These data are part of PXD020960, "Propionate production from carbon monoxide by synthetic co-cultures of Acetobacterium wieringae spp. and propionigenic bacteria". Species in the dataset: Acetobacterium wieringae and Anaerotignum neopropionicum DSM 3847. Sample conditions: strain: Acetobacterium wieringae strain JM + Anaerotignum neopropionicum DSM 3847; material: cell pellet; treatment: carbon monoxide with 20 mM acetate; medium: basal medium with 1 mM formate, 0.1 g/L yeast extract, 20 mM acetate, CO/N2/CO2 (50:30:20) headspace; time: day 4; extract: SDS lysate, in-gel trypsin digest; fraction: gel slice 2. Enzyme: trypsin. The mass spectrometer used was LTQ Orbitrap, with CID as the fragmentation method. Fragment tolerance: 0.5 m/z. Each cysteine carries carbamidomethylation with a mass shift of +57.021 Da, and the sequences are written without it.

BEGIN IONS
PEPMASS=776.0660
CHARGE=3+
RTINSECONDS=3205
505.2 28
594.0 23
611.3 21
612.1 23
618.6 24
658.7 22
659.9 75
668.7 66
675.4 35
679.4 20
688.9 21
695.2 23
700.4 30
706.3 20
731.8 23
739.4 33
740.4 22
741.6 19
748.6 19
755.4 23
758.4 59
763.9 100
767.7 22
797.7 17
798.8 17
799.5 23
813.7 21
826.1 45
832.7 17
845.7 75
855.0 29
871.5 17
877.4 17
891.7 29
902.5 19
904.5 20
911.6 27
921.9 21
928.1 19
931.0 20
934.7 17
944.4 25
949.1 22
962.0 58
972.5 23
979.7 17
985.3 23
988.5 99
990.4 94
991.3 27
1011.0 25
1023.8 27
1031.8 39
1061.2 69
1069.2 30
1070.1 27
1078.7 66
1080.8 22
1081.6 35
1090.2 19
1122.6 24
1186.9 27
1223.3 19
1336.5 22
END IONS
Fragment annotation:
988.5  b19-H2O²⁺
990.4  y10
659.9  b12-H2O²⁺
668.7  b12²⁺
1078.7  y20²⁺
962.0  b18²⁺
826.1  b15²⁺
675.4  y7
1081.6  b21-H2O²⁺
700.4  b7
855.0  b16²⁺
505.2  y5
911.6  b17²⁺
991.3  y10 iso1
944.4  b9-H2O
1122.6  b10
972.5  y10-H2O
799.5  b8
1336.5  b12
928.1  y17²⁺
Peptide: AVSVDDLVYCTIVDTGITASVK
Assignment confidence: firm, 99%
Mods: only the fixed ones
Monoisotopic mass: 2325.1774 Da
Share of listed intensity explained: 42%
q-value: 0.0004
Source protein: Copper amine oxidase-like N-terminal domain-containing protein (CLNEO_01590, A0A136WHZ4)
Taxon: Anaerotignum neopropionicum
Stretches of unproven order: A1-V2, S3-D5, D6-L7, Y9-C10, T11-I12, V13-T15, A19-K22